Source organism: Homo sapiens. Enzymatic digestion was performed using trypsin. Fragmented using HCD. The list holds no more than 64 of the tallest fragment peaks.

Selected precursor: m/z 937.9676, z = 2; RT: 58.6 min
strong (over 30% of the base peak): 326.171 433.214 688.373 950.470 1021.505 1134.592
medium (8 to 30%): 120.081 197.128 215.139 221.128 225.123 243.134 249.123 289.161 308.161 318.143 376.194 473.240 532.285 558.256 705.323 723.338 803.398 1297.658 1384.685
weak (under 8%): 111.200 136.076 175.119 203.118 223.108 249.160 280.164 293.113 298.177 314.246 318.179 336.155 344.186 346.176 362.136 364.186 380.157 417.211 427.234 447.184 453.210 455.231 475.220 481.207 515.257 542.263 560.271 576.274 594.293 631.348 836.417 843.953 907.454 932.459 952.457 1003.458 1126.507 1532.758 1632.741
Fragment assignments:
immonium F 120.081
immonium Y 136.076
y1 175.119
a2 215.139
TF-CO internal 221.128
b2-H2O 225.123
b2 243.134
TF internal 249.123
y3 289.161
TFS-H2O internal 318.143
b3-H2O 326.171
TFS internal 336.155
b3 344.186
SYI-H2O internal 346.176
SYI internal 364.186
y4 376.194
y5 433.214
b4-H2O 473.240
y6-NH3 515.257
y6 532.285
b5-H2O 560.271
y7 631.348
y8 688.373
b6-H2O 723.338
y9 803.398
b7-H2O 836.417
b8-H2O 907.454
y10-H2O 932.459
y10 950.470
y11 1021.505
y12 1134.592
y13 1297.658
y14 1384.685
Sequence: ELTFSYIAFDGVVGSGGR
Match confidence: 99%
PTMs: none
Calculated monoisotopic mass: 1873.9210 Da
Mass error: -0.2 ppm
Matched intensity: 83%
Backbone bonds with an ion: 15 of 17
Protein: Reticulon-2 (RTN2, O75298)
Residues: 61-78
Order not fixed by the main ion series: E1-L2